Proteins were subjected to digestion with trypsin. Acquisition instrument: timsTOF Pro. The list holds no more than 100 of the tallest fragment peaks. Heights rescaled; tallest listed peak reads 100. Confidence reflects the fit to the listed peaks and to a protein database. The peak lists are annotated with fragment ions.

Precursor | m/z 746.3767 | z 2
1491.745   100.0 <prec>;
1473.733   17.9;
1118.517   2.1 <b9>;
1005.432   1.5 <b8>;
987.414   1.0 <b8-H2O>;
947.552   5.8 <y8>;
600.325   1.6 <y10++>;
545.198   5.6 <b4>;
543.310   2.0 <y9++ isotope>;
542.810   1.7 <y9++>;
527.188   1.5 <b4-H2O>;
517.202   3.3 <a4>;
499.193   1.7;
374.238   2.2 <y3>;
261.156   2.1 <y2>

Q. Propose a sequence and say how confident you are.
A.
1) EYDHPYSLLLNK - 99%

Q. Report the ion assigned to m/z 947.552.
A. The signal at m/z 947.552 is annotated y8: the last 8 residues (PYSLLLNK), charge 1+.

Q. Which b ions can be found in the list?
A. b4, b8 and b9.

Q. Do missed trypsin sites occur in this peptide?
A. No missed sites.

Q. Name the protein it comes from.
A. ATP-dependent bile acid permease (YBT1, P32386), residues 1616 to 1627.